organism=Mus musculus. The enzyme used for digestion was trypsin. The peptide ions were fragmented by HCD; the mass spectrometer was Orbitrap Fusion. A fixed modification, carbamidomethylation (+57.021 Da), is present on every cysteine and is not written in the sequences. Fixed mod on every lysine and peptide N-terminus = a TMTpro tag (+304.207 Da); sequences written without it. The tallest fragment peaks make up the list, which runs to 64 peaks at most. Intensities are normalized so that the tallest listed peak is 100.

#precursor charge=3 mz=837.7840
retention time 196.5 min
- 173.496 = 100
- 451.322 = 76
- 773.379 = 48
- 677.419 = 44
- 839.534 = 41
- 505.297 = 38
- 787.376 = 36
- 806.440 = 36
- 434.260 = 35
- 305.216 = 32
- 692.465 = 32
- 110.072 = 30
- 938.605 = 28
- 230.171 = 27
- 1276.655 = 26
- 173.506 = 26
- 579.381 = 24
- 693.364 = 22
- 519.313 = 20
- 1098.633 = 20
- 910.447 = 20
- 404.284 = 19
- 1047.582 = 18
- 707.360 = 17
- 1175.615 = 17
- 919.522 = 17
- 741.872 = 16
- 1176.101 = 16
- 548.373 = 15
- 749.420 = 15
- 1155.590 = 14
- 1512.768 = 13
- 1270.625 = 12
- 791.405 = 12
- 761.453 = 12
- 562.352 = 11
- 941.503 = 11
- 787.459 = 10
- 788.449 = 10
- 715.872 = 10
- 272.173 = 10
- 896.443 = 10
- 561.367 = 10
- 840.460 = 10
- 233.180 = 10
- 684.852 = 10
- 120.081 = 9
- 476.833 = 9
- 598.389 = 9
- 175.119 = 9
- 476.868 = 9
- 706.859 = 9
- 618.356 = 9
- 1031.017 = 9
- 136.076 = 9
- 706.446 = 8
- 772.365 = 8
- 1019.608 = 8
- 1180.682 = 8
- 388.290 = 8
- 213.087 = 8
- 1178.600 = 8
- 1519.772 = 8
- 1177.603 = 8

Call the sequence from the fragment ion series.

Given a precursor m/z of 837.7840 and a charge of 3+, the neutral mass equals 2510.330 Da.

Here is the y series, read from the C-terminus and starting from water plus a proton (19.018):
y1 451.322: +432.304 = K(+304.21)
y2 579.381: +128.059 = Q
y3 692.465: +113.084 = L/I
y4 839.534: +147.069 = F
y5 938.605: +99.071 = V
y6 1098.633: +160.028 = C(+57.02)
Last y ion to whole peptide (MH+): 1412.70 = a stretch of undetermined residues

b ions, from the N-terminus, starting at a proton (1.007):
b1 434.260: +433.253 = E with the terminal +304.21
b2 505.297: +71.037 = A
b4 749.420: +244.123 = tentatively F + P, or L/I + M, order unknown
b5 806.440: +57.020 = G
b6 919.522: +113.082 = L/I
b7 1047.582: +128.060 = Q
b9 1276.655: +229.073 = tentatively D + N, order unknown

The complement of y 1098.633 lies 137.06 from b 1276.655: H

Sequence with mass gaps: EA[244.123]GLQ[229.073]HCVFLQK. L = Leu or Ile.

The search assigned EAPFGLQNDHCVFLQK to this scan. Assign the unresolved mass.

- PF: calculated 244.121, observed 244.123
- ND: calculated 229.070, observed 229.073
Total: 2510.324 Da calculated, 2510.330 Da from the precursor.

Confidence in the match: 99%
Fragment matches: y1 at 451.322 | y2 at 579.381 | y3 at 692.465 | y4 at 839.534 | y5 at 938.605 | y6 at 1098.633 | y7^2 at 618.356 | y15^3 at 693.364 | b1 at 434.260 | b2 at 505.297 | b4 at 749.420 | b5 at 806.440 | b6 at 919.522 | b7 at 1047.582 | b9 at 1276.655 | b10^2 at 707.360 | b11^2 at 787.376 | b13^2 at 910.447 | b15^2 at 1031.017 | y2-18 at 561.367 | y2-17 at 562.352 | immonium H at 110.072 | immonium F at 120.081 | intact tag at 305.216